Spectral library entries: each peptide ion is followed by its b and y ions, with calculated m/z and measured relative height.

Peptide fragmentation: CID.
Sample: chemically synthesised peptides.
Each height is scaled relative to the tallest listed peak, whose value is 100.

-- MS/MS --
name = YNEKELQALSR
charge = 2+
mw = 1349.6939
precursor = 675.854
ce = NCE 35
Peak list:
262.151,13[y2] 278.114,16[b2]
344.211,2[y6 2+] 375.235,12[y3]
389.193,4[b6 2+] 407.156,18[b3]
446.272,26[y4] 472.780,19[y8 2+]
535.251,10[b4] 537.301,10[y9 2+]
574.331,38[y5] 594.323,17[y10 2+]
664.294,18[b5] 687.415,69[y6]
777.378,14[b6] 816.457,100[y7]
905.436,8[b7] 944.552,37[y8]
976.473,6[b8] 1073.595,20[y9]
1089.557,8[b9] 1176.589,5[b10]
1187.638,1[y10]

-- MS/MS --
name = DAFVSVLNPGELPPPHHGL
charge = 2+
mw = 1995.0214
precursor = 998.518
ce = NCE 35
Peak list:
326.182,1[y3] 334.140,3[b3]
433.208,3[b4] 463.241,1[y4]
520.240,2[b5] 527.277,1[y10 2+]
560.294,5[y5] 619.309,5[b6]
657.347,14[y6] 689.367,1[y13 2+]
732.393,9[b7] 738.902,2[y14 2+]
754.399,100[y7] 782.418,6[y15 2+]
831.952,4[y16 2+] 846.436,9[b8]
867.484,16[y8] 904.460,3[b17 2+]
905.486,4[y17 2+] 932.971,11[b18 2+]
941.005,11[y18 2+] 943.488,3[b9]
1000.510,1[b10] 1053.548,6[y10]
1129.552,6[b11] 1150.600,71[y11]
1242.636,18[b12] 1264.643,28[y12]
1339.689,2[b13] 1377.727,16[y13]
1436.742,1[b14] 1476.796,3[y14]
1533.795,1[b15] 1563.828,4[y15]
1662.896,1[y16] 1670.854,1[b16]

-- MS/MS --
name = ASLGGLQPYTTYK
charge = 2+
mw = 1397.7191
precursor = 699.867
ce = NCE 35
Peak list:
272.160,1[b3] 310.176,6[y2]
329.182,5[b4] 386.203,4[b5]
411.224,11[y3] 499.287,13[b6]
507.269,2[y8 2+] 512.271,14[y4]
564.290,6[y10 2+] 620.832,30[y11 2+]
627.346,39[b7] 664.348,7[y12 2+]
675.335,5[y5] 724.399,1[b8]
772.388,100[y6] 887.462,6[b9]
900.446,48[y7] 988.510,5[b10]
1013.530,15[y8] 1070.552,19[y9]
1089.557,4[b11] 1127.573,30[y10]
1240.657,2[y11] 1252.621,9[b12]

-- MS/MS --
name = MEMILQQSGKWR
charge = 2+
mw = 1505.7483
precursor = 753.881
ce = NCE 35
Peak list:
261.090,24[b2] 361.198,17[y2]
381.206,1[y6 2+] 392.131,38[b3]
445.236,2[y7 2+] 489.293,7[y3]
501.778,13[y8 2+] 505.215,17[b4]
546.315,21[y4] 558.320,15[y9 2+]
618.299,12[b5] 623.840,77[y10 2+]
633.347,45[y5] 688.361,17[y11 2+]
746.358,3[b6] 761.405,32[y6]
874.416,7[b7] 889.464,86[y7]
961.448,5[b8] 1002.548,100[y8]
1018.470,2[b9] 1115.632,19[y9]
1146.565,4[b10] 1246.672,13[y10]
1332.644,8[b11] 1375.715,1[y11]

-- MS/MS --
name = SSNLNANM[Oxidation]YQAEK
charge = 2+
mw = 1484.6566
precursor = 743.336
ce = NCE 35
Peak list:
276.155,7[y2] 289.114,9[b3]
347.193,26[y3] 402.198,25[b4]
450.200,1[y7 2+] 475.251,15[y4]
516.241,14[b5] 587.278,20[b6]
599.282,14[y10 2+] 638.314,27[y5]
656.304,31[y11 2+] 701.321,9[b7]
785.350,21[y6] 848.357,9[b8]
899.393,79[y7] 970.430,65[y8]
1011.420,8[b9] 1084.473,100[y9]
1139.479,19[b10] 1197.557,14[y10]
1210.516,10[b11] 1311.600,2[y11]
1339.558,25[b12]

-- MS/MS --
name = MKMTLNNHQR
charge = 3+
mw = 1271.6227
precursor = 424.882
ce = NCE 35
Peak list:
175.119,3[y1] 196.095,1[b3 2+]
220.622,2[y3 2+] 260.143,11[b2]
277.643,1[y4 2+] 303.161,6[b5 2+]
303.178,6[y2] 334.665,3[y5 2+]
360.183,2[b6 2+] 391.183,13[b3]
391.207,13[y6 2+] 417.204,1[b7 2+]
440.236,4[y3] 441.731,15[y7 2+]
485.733,4[b8 2+] 492.231,2[b4]
507.251,100[y8 2+] 549.763,2[b9 2+]
554.279,5[y4] 571.298,54[y9 2+]
605.315,1[b5] 668.322,4[y5]
719.358,1[b6] 781.406,2[y6]
833.401,1[b7] 882.454,1[y7]
970.460,1[b8] 1013.495,1[y8]

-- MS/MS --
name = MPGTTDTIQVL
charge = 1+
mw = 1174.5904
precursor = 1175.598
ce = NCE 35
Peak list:
387.170,1[b4] 472.313,14[y4]
488.217,1[b5] 573.361,2[y5]
603.244,7[b6] 688.388,2[y6]
704.292,3[b7] 789.435,6[y7]
817.376,14[b8] 890.483,1[y8]
945.435,21[b9] 947.504,2[y9]
1044.503,100[b10] 1044.557,100[y10]

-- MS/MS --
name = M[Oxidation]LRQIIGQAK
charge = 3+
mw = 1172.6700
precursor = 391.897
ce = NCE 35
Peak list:
147.113,6[y1] 202.119,1[y4 2+]
209.118,1[b3 2+] 218.150,2[y2]
258.661,20[y5 2+] 261.127,3[b2]
273.147,12[b4 2+] 329.689,45[b5 2+]
346.208,3[y3] 379.232,6[y7 2+]
386.231,40[b6 2+] 403.230,100[y4]
414.742,1[b7 2+] 417.228,2[b3]
457.283,18[y8 2+] 513.825,16[y9 2+]
514.289,16[b9 2+] 516.314,65[y5]
545.286,17[b4] 629.398,4[y6]
658.370,36[b5] 757.457,1[y7]
771.455,1[b6] 828.476,1[b7]
913.558,1[y8]

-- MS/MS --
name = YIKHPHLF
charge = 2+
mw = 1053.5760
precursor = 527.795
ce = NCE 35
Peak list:
166.086,13[y1] 257.145,1[y4 2+]
277.155,16[b2] 279.170,8[y2]
320.184,2[b5 2+] 388.714,11[b6 2+]
389.722,21[y6 2+] 405.250,9[b3]
416.229,15[y3] 445.256,100[b7 2+]
446.264,12[y7 2+] 513.282,43[y4]
542.309,6[b4] 639.361,5[b5]
650.341,19[y5] 776.420,15[b6]
778.436,36[y6] 889.504,13[b7]
891.520,2[y7]

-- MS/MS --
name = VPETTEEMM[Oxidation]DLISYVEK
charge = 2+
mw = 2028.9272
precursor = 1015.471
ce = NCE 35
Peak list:
326.171,2[b3] 375.224,12[y3]
427.219,5[b4] 528.266,2[b5]
538.287,20[y4] 557.278,1[y9 2+]
625.319,79[y5] 657.309,9[b6]
687.320,9[y11 2+] 738.403,30[y6]
786.352,17[b7] 802.365,1[y13 2+]
851.487,30[y7] 852.889,4[y14 2+]
917.392,14[b8] 917.410,14[y15 2+]
965.937,100[y16 2+] 1064.427,10[b9]
1113.550,34[y9] 1179.454,31[b10]
1244.590,50[y10] 1292.538,22[b11]
1373.633,48[y11] 1405.623,46[b12]
1492.655,6[b13] 1502.675,34[y12]
1603.723,24[y13] 1655.718,10[b14]
1704.771,23[y14] 1754.786,11[b15]
1833.813,13[y15] 1883.829,6[b16]
1930.866,1[y16]

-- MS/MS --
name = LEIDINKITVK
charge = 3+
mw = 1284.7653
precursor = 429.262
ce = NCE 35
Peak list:
147.113,1[y1] 230.660,1[y4 2+]
243.134,19[b2] 246.181,1[y2]
294.708,1[y5 2+] 347.229,1[y3]
356.218,1[b3] 408.271,7[y7 2+]
460.313,1[y4] 465.785,5[y8 2+]
470.279,1[b8 2+] 471.245,2[b4]
520.803,1[b9 2+] 522.327,100[y9 2+]
584.329,1[b5] 586.848,30[y10 2+]
698.372,1[b6] 702.451,1[y6]
815.535,1[y7] 826.467,1[b7]
930.562,1[y8] 939.551,1[b8]
1040.599,1[b9]

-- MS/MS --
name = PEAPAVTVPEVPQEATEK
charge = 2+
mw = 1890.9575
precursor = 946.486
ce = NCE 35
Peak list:
276.155,1[y2] 298.140,4[b3]
377.203,1[y3] 395.193,1[b4]
448.240,2[y4] 466.230,3[b5]
564.283,1[y10 2+] 565.298,11[b6]
577.283,1[y5] 664.341,1[y12 2+]
666.346,5[b7] 705.341,1[y6]
713.875,1[y13 2+] 749.393,1[y14 2+]
765.414,17[b8] 802.394,16[y7]
833.438,5[y16 2+] 862.467,1[b9]
901.463,3[y8] 991.509,1[b10]
1030.505,1[y9] 1090.578,5[b11]
1127.558,100[y10] 1187.631,1[b12]
1226.626,13[y11] 1315.689,1[b13]
1327.674,23[y12] 1426.742,3[y13]
1444.732,1[b14] 1497.780,1[y14]
1515.769,1[b15] 1594.832,4[y15]
1616.817,1[b16] 1665.869,1[y16]
1745.859,1[b17] 1794.912,1[y17]